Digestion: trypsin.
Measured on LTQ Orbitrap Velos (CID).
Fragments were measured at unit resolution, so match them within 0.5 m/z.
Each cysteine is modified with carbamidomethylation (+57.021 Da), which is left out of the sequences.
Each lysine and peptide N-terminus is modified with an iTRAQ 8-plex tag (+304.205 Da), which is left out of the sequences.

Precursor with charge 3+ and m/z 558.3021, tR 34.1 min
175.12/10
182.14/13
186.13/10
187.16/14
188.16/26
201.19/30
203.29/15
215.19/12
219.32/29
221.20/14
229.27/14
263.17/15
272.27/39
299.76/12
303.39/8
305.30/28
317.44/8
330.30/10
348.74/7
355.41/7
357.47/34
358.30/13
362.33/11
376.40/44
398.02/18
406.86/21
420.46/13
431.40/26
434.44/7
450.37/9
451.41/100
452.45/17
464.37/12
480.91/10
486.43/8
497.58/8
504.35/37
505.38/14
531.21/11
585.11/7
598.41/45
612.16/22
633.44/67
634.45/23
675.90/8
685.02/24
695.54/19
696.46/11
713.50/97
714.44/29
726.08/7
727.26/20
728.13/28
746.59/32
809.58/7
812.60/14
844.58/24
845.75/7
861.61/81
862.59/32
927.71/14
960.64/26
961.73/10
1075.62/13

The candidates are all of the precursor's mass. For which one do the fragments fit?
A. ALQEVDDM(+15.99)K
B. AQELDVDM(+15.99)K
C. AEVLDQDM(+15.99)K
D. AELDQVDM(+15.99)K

B = AQELDVDM(+15.99)K. b and y ions matched: 12 for A, 17 for B, 10 for C and 13 for D.

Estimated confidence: highly likely, 90%
Fragment annotation: 299.76: y(2) 2+ | 357.47: y(3) 2+ | 376.40: b(1) | 406.86: y(4) 2+ | 431.40: b(5) 2+ | 434.44: y(1)-NH3 | 451.41: y(1) | 452.45: y(1) iso1 | 464.37: y(5) 2+ | 480.91: b(6) 2+ | 486.43: b(2)-H2O | 504.35: b(2) | 505.38: b(2) iso1 | 598.41: y(2) | 612.16: b(8) 2+ | 633.44: b(3) | 634.45: b(3) iso1 | 713.50: y(3) | 714.44: y(3) iso1 | 746.59: b(4) | 812.60: y(4) | 861.61: b(5) | 862.59: b(5) iso1 | 927.71: y(5) | 960.64: b(6) | 961.73: b(6) iso1 | 1075.62: b(7)